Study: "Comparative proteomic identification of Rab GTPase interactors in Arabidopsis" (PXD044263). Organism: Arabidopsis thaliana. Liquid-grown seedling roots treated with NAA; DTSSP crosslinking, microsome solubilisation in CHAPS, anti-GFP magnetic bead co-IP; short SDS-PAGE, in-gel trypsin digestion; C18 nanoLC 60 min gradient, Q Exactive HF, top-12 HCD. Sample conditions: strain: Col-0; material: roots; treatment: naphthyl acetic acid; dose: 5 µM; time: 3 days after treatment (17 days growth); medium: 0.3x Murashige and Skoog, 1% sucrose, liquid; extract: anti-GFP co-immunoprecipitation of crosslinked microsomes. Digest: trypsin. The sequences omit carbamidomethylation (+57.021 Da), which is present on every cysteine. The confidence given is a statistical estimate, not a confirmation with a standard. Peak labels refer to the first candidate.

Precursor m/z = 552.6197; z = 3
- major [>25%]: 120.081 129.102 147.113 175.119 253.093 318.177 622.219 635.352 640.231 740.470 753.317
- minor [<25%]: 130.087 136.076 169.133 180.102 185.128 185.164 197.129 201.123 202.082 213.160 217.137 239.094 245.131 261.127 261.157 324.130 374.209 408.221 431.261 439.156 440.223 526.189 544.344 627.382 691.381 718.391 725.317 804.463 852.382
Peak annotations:
| m/z | ion |
|---|---|
| 640.231 | b6 |
| 753.317 | b7 |
| 253.093 | b2 |
| 129.102 | y1-H2O |
| 622.219 | b6-H2O |
| 318.177 | y3 |
| 740.470 | y7-CH4SO |
| 147.113 | y1 |
| 324.130 | b3 |
| 804.463 | y7 |
| 439.156 | b4 |
| 185.164 | internal-IV-CO |
| 261.127 | internal-IM[+15.9949] |
| 431.261 | y4 |
| 374.209 | internal-IM[+15.9949]L |
| 852.382 | b8 |
| 691.381 | y6 |
| 627.382 | y6-CH4SO |
| 544.344 | y5 |
| 130.087 | y1-NH3 |
| 202.082 | internal-SN |
| 526.189 | b5 |
| 725.317 | a7 |
| 213.160 | internal-IV |
| 261.157 | y2 |
Sequence: DHADSNIVIM[+15.9949]LIGNK
Estimated confidence: confident, 99%
Modifications: oxidation on M10 | Explained intensity: 73% | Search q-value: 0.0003 | Observed mass: 1654.837 Da | Order taken from the database: D1-H2